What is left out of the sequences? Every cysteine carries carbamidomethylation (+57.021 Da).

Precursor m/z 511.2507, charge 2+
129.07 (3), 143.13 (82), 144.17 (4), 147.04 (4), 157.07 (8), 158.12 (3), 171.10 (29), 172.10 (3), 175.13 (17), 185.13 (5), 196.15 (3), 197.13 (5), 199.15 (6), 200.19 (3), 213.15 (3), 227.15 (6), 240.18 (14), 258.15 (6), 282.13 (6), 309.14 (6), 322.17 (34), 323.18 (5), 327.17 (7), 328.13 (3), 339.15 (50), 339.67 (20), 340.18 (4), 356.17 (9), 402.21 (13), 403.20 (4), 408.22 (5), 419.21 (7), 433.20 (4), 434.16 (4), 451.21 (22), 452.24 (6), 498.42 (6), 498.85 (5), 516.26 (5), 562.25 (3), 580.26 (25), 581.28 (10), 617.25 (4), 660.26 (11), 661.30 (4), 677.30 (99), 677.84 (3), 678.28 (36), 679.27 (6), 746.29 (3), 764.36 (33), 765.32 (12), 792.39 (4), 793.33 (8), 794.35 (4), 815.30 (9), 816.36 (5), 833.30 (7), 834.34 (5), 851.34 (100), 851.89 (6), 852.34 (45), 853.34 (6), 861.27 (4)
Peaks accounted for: 175.13 (y(1) +R) | 322.17 (y(2) +F) | 451.21 (y(3) +E) | 580.26 (y(4) +E) | 677.30 (y(5) +P) | 339.15 (y(5)++) | 764.36 (y(6) +S) | 851.34 (y(7) +S) | 171.10 (b(2) +GL) | 258.15 (b(3) +S) | 157.07 (y(1)-H2O) | 433.20 (y(3)-H2O) | 434.16 (y(3)-NH3) | 562.25 (y(4)-H2O) | 660.26 (y(5)-NH3) | 746.29 (y(6)-H2O) | 833.30 (y(7)-H2O) | 240.18 (b(3)-H2O) | 327.17 (b(4)-H2O) | 143.13 (a(2)) | 452.24 (y(3) isotope) | 581.28 (y(4) isotope) | 661.30 (y(5)-NH3 isotope) | 765.32 (y(6) isotope)
Best candidate: GLSSPEEFR - 99%
Mods: none | Molecular formula: C44H68N12O16 | Calculated monoisotopic mass: 1020.4876 Da | Mass error: -0.8 ppm | Cleavages seen: 7 of 8 | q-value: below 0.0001 | Stretches of unproven order: G1-L2

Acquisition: The sample was sourced from Trichodesmium erythraeum IMS101. Sample details: strain: IMS101. Protein cleavage by trypsin. Measured on Orbitrap Fusion. Fragment tolerance: 0.5 m/z.